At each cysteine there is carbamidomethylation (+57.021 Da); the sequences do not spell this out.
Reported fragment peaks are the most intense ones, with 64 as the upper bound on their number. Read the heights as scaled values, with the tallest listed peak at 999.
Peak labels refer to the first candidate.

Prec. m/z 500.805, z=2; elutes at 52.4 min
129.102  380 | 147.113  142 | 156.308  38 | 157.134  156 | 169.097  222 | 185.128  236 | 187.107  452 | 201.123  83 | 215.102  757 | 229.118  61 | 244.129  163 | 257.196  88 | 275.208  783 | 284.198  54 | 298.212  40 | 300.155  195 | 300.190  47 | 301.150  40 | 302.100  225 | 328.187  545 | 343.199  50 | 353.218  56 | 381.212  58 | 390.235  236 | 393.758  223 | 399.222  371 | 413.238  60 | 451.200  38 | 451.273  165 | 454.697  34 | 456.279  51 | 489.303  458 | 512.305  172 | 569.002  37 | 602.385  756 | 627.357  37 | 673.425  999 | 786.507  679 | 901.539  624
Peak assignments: 147.11 (y1) | 275.21 (y2) | 390.24 (y3) | 489.30 (y4) | 602.39 (y5) | 673.43 (y6) | 786.51 (y7) | 393.76 (y7^2) | 901.54 (y8) | 451.27 (y8^2) | 215.10 (b2) | 328.19 (b3) | 399.22 (b4) | 512.31 (b5) | 129.10 (y1-H2O) | 257.20 (y2-H2O) | 381.21 (b4-H2O) | 187.11 (a2) | 300.19 (a3) | 157.13 (internal LA-CO) | 185.13 (internal LA) | 201.12 (internal DL-CO) | 229.12 (internal DL) | 244.13 (internal DK) | 284.20 (internal AIV) | 298.21 (internal LAI) | 300.16 (internal DLA) | 343.20 (internal VDK) | 413.24 (internal DLAI) | 456.28 (internal IVDK)
Sequences that fit:
  VDLAIVDKK (confidence 0.99)
Modified residues: none; Formula: C45H81N11O14; Calculated monoisotopic mass: 999.5964 Da; Explained intensity: 93%; Bond coverage: 8 of 8; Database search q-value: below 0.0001; Species: Liquorilactobacillus hordei; Measured neutral mass: 999.595 Da; Order taken from the database: none

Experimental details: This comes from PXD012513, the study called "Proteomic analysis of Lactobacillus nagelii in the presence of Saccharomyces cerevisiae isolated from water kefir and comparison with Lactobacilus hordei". Sample conditions: organism: Liquorilactobacillus hordei; strain: TMW 1.1822; material: whole culture cells; treatment: none (single culture); time: 10 hour; medium: water kefir medium. Protease for the digest: trypsin. The peptide ions were fragmented by HCD; the mass spectrometer was Q Exactive HF.